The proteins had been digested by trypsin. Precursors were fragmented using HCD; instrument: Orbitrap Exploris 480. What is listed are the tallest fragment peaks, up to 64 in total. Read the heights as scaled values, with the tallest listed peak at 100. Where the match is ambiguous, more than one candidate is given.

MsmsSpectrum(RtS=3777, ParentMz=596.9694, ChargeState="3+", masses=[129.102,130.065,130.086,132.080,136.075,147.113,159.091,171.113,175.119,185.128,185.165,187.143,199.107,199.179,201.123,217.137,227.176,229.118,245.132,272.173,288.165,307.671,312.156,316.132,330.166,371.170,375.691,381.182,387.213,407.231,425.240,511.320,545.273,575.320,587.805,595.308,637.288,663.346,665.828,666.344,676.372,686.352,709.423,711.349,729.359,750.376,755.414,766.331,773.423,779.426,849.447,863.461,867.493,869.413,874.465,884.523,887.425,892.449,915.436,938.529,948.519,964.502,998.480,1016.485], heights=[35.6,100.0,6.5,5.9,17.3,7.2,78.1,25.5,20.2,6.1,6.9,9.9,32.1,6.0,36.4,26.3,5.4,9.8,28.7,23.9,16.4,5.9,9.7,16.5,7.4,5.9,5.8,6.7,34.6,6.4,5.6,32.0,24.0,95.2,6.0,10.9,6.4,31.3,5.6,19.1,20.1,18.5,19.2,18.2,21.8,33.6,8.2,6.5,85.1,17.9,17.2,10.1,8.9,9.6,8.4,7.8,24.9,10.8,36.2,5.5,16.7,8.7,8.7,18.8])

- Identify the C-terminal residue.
  It is lysine (K).

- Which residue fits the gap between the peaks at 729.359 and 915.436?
  The interval measures 186.077 and matches tryptophan (W), residue mass 186.079.

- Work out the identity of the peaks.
  - 147.11: y1 +K
- 407.23: y3 +M(ox)I
- 575.32: y5 +PA
- 288.17: y5++
- 676.37: y6 +T
- 773.42: y7 +P
- 387.21: y7++
- 874.47: y8 +T
- 545.27: b4
- 729.36: b6 +PS
- 915.44: b7 +W
- 1016.49: b8 +T
- 129.10: y1-H2O
- 130.09: y1-NH3
- 511.32: y5-CH4SO
- 709.42: y7-CH4SO
- 755.41: y7-H2O
- 711.35: b6-H2O
- 998.48: b8-H2O
- 316.13: internal-PAM(ox)
- 371.17: internal-WPS
- 159.09: imm. W

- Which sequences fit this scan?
  KTEWPSWTPTPAM(ox)IK (prob. 0.99)
Probable second peptide in the scan: DLTLSPLYDR (2+, m/z 596.81): y1 175.12, b2 229.12, b3 330.17, y5 663.35, y6 750.38, y7 863.46